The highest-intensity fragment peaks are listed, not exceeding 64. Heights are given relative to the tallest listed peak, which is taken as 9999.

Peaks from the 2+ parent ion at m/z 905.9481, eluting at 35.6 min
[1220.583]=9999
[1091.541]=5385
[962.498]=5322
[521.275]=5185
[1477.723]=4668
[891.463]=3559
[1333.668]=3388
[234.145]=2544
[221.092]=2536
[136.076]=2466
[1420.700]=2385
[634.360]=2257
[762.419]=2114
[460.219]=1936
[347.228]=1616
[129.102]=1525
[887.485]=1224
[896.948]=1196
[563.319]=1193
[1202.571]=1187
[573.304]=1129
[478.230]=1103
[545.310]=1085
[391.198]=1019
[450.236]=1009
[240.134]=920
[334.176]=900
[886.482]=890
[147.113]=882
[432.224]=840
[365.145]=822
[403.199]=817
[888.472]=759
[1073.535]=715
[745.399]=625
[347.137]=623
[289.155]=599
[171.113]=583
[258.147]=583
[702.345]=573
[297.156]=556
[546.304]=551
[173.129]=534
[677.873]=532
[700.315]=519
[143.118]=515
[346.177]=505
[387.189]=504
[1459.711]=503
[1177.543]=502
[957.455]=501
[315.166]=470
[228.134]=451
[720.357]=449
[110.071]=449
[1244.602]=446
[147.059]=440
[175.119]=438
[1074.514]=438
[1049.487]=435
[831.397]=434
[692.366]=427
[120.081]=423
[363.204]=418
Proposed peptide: YGIGSIEEAEQLC[+71.0371]LSK - likely, 75%
Measured neutral mass: 1809.882 Da
Peaks accounted for:
- y1, 147.113
- y2, 234.145
- y3, 347.228
- y4, 521.275
- y5, 634.360
- y6, 762.419
- y7, 891.463
- y8, 962.498
- y9, 1091.541
- y10, 1220.583
- y11, 1333.668
- y12, 1420.700
- y13, 1477.723
- b2, 221.092
- b3, 334.176
- b4, 391.198
- b5, 478.230
- b7, 720.357
- b10, 1049.487
- b11, 1177.543
- y1-H2O, 129.102
- y6-NH3, 745.399
- y9-H2O, 1073.535
- y9-NH3, 1074.514
- y10-H2O, 1202.571
- y13-H2O, 1459.711
- b5-H2O, 460.219
- b6-H2O, 573.304
- b7-H2O, 702.345
- a4, 363.204
- a5, 450.236
- a7, 692.366
- p-H2O++, 896.948
- internal GI-CO, 143.118
- internal GI, 171.113
- internal GIG, 228.134
- internal IGS-H2O, 240.134
- internal IGS, 258.147
- internal GIGS, 315.166
- internal GSIE, 387.189
- Imm-Y, 136.076

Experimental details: The sample derives from Akkermansia muciniphila ATCC BAA-835. Recorded for this sample: strain: MucT (ATCC BAA-835); material: cells; medium: basal medium; treatment: vehicle control; time: 12 h. Cleaved with trypsin. Instrument: Orbitrap Exploris 480; fragmentation: HCD.